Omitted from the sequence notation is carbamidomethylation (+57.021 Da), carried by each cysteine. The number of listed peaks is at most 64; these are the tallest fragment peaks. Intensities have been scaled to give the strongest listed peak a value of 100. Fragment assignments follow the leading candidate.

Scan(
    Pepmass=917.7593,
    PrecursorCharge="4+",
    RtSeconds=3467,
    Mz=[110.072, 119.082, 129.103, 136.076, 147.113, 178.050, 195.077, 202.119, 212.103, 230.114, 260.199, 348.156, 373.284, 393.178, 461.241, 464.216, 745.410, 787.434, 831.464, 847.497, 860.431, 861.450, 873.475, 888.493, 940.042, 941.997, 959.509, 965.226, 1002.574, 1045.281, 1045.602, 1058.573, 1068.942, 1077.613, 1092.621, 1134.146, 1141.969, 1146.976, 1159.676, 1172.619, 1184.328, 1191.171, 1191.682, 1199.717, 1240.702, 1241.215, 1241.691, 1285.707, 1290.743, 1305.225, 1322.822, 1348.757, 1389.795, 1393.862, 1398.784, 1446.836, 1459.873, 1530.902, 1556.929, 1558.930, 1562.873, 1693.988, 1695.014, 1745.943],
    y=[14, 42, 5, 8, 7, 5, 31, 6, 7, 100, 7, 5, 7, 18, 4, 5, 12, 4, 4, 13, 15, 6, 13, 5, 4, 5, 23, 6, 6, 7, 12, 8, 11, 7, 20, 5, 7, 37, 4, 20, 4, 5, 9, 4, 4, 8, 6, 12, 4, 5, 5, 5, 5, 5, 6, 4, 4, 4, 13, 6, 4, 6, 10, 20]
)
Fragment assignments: 147.11 y1+, 260.20 y2+, 373.28 y3+, 745.41 y6+, 860.43 y7+, 959.51 y8+, 1058.57 y9+, 1172.62 y10+, 1285.71 y11+, 1398.78 y12+, 1745.94 y15+, 873.48 y15++, 942.00 y16++, 1389.80 y24++, 1068.94 y28+++, 1092.62 y29+++, 1146.98 y30+++, 230.11 b2+, 393.18 b3+, 464.22 b4+, 129.10 y1-H2O+, 212.10 b2-H2O+, 202.12 a2+, 348.16 internal PSY, 461.24 internal PSYL, 110.07 immonium H, 136.08 immonium Y
Shortlist:
1. TQYAAELLAVVRLPFIHPSYLLNVVDNEELIK (prob. 99%)
Calculated mass: 3667.0025 Da
Explained intensity: 59%
Cleavages seen: 16 of 31
Protein match: Kelch-like protein 29 (KLHL29, Q96CT2)
Protein positions: 513-544
Taxon: Homo sapiens
Precursor neutral mass: 3667.008 Da
Order taken from the database: T1-Q2, A5-L8, A9-I16, P18-Y20, N27-E29

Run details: Sample organism: Homo sapiens. Protease for the digest: trypsin. Method used for fragmentation: HCD.